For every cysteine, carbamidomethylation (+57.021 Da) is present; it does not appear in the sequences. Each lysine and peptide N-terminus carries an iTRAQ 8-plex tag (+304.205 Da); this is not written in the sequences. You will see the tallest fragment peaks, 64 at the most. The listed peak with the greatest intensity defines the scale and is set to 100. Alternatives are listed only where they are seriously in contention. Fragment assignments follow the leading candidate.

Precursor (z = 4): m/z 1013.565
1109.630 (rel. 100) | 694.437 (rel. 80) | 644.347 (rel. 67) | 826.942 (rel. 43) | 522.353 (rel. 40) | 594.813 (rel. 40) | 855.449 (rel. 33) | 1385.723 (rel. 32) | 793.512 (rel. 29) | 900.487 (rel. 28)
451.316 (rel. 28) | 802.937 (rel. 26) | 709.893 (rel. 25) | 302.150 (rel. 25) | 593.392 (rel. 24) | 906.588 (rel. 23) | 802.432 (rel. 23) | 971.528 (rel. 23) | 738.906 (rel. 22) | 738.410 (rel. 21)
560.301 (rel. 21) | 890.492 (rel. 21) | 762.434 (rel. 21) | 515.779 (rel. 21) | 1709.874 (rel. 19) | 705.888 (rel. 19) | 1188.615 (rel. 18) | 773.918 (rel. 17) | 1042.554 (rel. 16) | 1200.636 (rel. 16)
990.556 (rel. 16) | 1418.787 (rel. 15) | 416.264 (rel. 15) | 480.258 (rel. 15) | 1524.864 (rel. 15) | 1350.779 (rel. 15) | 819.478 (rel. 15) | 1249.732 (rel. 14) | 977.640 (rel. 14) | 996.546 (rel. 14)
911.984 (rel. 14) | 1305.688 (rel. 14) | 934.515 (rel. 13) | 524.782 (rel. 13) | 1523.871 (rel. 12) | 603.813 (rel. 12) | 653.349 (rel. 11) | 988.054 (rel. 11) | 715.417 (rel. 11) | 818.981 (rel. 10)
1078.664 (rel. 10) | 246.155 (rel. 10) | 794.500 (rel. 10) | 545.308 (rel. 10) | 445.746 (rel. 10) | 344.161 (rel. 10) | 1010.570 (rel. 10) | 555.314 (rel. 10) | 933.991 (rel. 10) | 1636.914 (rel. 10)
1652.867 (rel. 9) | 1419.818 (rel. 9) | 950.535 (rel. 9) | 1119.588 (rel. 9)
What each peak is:
451.316  y(1)
522.353  y(2)
593.392  y(3)
694.437  y(4)
793.512  y(5)
906.588  y(6)
977.640  y(7)
1078.664  y(8)
1249.732  y(10)
1350.779  y(11)
996.546  b(7)
1109.630  b(8)
1523.871  b(12)
1636.914  b(13)
890.492  y(15)-NH3++
302.150  internal PFG
1524.864  b(12) 13C
Proposed peptides:
- IVM(ox)GAFGLPFGLIM(ox)TLVTGGELFTGNTALVTAAK [0.90]
Molecular formula: C172[13C]14H304N42[15N]2O51S2 | Share of listed intensity explained: 36% | Bond coverage: 14 of 33 | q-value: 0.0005 | Organism: Phaeodactylum tricornutum | Neutral mass: 4050.231 Da | Residues the ladder does not order: I1-G7, P9-L12, M14-F23, G25-N26
Another precursor seems to contribute: M(ox)DPIISAASVIGAGLSIGLAAIGPGIGQGTAAGQAVEGIAR [z=4] - y(2) 246.155, y(9) 900.487, y(10) 971.528, y(11) 1042.554, y(13) 1200.636, b(11) 1418.787, y(18) 1652.867

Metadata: Taxonomy: Phaeodactylum tricornutum. Sample details: material: cells. Protease: trypsin. Instrument for these spectra: LTQ Orbitrap Velos.